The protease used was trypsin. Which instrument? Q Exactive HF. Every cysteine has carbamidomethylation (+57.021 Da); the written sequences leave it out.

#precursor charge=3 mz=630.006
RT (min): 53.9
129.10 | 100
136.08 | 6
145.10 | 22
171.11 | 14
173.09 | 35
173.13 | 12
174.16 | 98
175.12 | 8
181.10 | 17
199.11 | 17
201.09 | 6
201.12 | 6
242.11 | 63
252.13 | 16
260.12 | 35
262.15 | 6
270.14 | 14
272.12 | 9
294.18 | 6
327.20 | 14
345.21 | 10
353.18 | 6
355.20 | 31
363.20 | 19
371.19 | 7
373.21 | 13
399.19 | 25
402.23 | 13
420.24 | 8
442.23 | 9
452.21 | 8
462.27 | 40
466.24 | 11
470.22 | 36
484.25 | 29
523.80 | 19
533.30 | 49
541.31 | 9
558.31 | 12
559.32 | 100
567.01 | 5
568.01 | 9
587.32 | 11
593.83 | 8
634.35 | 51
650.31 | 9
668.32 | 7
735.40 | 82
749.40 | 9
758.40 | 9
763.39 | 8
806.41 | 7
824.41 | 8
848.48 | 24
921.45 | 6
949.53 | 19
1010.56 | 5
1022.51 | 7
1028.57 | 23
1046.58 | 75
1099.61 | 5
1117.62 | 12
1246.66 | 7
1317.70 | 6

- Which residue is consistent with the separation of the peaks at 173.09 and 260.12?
  The peaks are 87.03 apart, matching serine (S) with residue mass 87.03.

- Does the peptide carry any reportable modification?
  No, none to report.

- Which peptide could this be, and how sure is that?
  TASIPTAEAPTITTAVTSR
Match probability: 0.99

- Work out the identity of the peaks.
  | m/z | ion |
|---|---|
| 175.12 | y1 |
| 262.15 | y2 |
| 363.20 | y3 |
| 462.27 | y4 |
| 533.30 | y5 |
| 634.35 | y6 |
| 735.40 | y7 |
| 848.48 | y8 |
| 949.53 | y9 |
| 1046.58 | y10 |
| 523.80 | y10 2+ |
| 1117.62 | y11 |
| 1246.66 | y12 |
| 1317.70 | y13 |
| 758.40 | y15 2+ |
| 173.09 | b2 |
| 260.12 | b3 |
| 373.21 | b4 |
| 1028.57 | y10-H2O |
| 1099.61 | y11-H2O |
| 749.40 | y15-H2O 2+ |
| 242.11 | b3-H2O |
| 355.20 | b4-H2O |
| 824.41 | b9-H2O |
| 1022.51 | b11-H2O |
| 145.10 | a2 |
| 345.21 | a4 |
| 171.11 | int(AV) |
| 173.13 | int(SI-CO) |
| 181.10 | int(PT-H2O) |
| 199.11 | int(PT) |
| 201.09 | int(AE) |
| 201.12 | int(SI) |
| 252.13 | int(PTA-H2O) |
| 270.14 | int(PTA) |
| 272.12 | int(AEA) |
| 399.19 | int(PTAE) |
| 470.22 | int(PTAEA) |

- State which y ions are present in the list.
  y1, y2, y3, y4, y5, y6, y7, y8, y9, y10, y11, y12, y13 and y15.